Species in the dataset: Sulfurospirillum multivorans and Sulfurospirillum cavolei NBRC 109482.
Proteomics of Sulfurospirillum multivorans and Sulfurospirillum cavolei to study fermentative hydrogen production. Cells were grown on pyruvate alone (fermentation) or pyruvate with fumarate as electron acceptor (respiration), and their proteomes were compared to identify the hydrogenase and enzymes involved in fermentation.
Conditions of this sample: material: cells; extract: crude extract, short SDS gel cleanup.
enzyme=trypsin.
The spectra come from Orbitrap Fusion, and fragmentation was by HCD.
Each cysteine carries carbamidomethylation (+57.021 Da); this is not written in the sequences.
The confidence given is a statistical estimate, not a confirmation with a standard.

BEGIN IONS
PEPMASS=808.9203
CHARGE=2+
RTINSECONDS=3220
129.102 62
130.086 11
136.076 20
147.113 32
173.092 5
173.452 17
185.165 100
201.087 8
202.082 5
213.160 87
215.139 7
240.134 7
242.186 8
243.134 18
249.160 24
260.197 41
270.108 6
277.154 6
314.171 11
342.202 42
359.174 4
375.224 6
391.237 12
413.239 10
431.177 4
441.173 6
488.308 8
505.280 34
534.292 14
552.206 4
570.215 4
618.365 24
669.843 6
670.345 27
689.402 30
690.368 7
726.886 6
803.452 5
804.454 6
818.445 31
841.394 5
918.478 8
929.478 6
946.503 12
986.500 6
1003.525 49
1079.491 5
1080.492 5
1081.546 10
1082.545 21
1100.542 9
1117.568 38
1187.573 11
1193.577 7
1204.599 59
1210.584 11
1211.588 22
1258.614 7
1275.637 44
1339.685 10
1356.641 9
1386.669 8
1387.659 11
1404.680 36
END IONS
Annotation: 147.11 y1, 260.20 y2, 391.24 y3, 505.28 y4, 618.37 y5, 689.40 y6, 818.45 y7, 946.50 y8, 1003.53 y9, 1117.57 y10, 1204.60 y11, 1275.64 y12, 1404.68 y13, 213.16 b2, 342.20 b3, 413.24 b4, 129.10 y1-H2O, 130.09 y1-NH3, 242.19 y2-H2O, 929.48 y8-NH3, 986.50 y9-NH3, 1100.54 y10-NH3, 1187.57 y11-NH3, 1258.61 y12-NH3, 1386.67 y13-H2O, 1387.66 y13-NH3, 185.17 a2, 173.09 internal EA-CO, 201.09 internal EA, 202.08 internal SN, 215.14 internal LE-CO, 243.13 internal LE, 314.17 internal LEA, 359.17 internal LNM
Leading candidate: VLEASNGQEALNMLK (possible, 50%); else VIEASNGQEALNMLK (possible, 50%)
Leucine and isoleucine cannot be told apart here.
Measured neutral mass: 1615.826 Da